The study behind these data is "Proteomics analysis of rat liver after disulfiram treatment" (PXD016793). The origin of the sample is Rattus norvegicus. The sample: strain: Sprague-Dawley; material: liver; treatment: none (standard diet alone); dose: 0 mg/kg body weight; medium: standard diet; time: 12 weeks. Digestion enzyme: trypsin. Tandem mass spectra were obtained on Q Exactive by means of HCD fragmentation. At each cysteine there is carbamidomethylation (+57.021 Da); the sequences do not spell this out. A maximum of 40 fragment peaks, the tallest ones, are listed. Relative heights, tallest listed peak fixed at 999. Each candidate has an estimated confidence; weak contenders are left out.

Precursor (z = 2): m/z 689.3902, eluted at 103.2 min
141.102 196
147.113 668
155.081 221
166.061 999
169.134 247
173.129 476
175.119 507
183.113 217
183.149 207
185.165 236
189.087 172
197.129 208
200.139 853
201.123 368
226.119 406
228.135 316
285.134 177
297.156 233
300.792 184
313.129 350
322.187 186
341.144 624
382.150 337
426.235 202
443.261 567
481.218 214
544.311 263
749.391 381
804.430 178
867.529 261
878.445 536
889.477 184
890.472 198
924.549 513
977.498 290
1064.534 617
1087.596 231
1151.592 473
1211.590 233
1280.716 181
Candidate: PGADLGPLITPQAK (0.99)
Formula: C62H104N16O19 | Calculated mass: 1376.7664 Da | Precursor mass error: -0.4 ppm | Explained intensity: 39% | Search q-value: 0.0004 | Source protein: Methylmalonate-semialdehyde/malonate-semialdehyde dehydrogenase [acylating], mitochondrial (Aldh6a1, Q02253) | Protein positions: 351-364 | Species: Rattus norvegicus | Measured neutral mass: 1376.766 Da | Peptide ends: one end was not made by the enzyme
Assignments:
141.102 196 ?
147.113 668 y1
155.081 221 b2
166.061 999 ?
169.134 247 ?
173.129 476 ?
175.119 507 ?
183.113 217 ?
183.149 207 ?
185.165 236 ?
189.087 172 ?
197.129 208 ?
200.139 853 y2-H2O
201.123 368 y2-NH3
226.119 406 b3
228.135 316 ?
285.134 177 ?
297.156 233 internal PQA
300.792 184 ?
313.129 350 ?
322.187 186 ?
341.144 624 b4
382.150 337 ?
426.235 202 y4-NH3
443.261 567 y4
481.218 214 ?
544.311 263 y5
749.391 381 ?
804.430 178 ?
867.529 261 y8
878.445 536 ?
889.477 184 ?
890.472 198 ?
924.549 513 y9
977.498 290 ?
1064.534 617 ?
1087.596 231 ?
1151.592 473 ?
1211.590 233 ?
1280.716 181 y13